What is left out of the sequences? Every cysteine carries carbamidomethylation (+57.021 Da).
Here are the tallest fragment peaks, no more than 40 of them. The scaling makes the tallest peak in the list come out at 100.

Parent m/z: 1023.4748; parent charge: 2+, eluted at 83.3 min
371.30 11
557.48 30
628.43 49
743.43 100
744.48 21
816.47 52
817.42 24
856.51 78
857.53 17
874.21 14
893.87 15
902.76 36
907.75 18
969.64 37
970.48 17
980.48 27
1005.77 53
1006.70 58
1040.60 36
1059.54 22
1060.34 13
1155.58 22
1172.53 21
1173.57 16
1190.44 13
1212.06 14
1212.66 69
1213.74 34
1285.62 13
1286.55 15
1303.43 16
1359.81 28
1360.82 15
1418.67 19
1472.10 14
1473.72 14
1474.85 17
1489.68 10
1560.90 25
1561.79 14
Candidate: ELGGESNFGDALLDAGESMK[Label:13C(6)]
Assignment confidence: near certain, 99%
PTMs: a heavy SILAC label on K20
Calculated mass: 2044.9355 Da
Error: -0.2 ppm
Explained intensity: 78%
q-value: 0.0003
Protein match: Endophilin-A2 (Sh3gl1, Q62419)
Protein positions: 103-122
Measured neutral mass: 2044.935 Da
Residues the ladder does not order: E1-L2, G4-E5, G16-E17, S18-K20
Peak labels: y7+ (743.43), y8+ (856.51), y12+ (1212.66), b10+ (1006.70), b8-H2O+ (816.47), y6+ (628.43), y9+ (969.64), y10+ (1040.60), y18++ (902.76), y12+ 13C (1213.74), y5+ (557.48), y13+ (1359.81), y15+ (1560.90), y11+ (1155.58), b11-H2O+ (1059.54), b12-H2O+ (1172.53), y7+ 13C (744.48), b14+ (1418.67), y9+ 13C (970.48), y8+ 13C (857.53), y13+ 13C (1360.82), y14+ (1473.72), y17++ (874.21), y15+ 13C (1561.79), b13-H2O+ (1285.62), b11-H2O+ 13C (1060.34), y3+ (371.30), b15+ (1489.68)

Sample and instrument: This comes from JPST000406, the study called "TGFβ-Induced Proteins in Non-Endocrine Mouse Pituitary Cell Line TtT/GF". This one is from Mus musculus. The sample: strain: TtT/GF; material: cultured cells; silac mix: vehicle (light) and SB431542 TGFβ receptor I inhibitor (heavy); fraction: fraction 1. The protein sample was treated with trypsin for digestion. Analysis was carried out on LTQ Orbitrap. Fragments were measured at unit resolution, so match them within 0.5 m/z.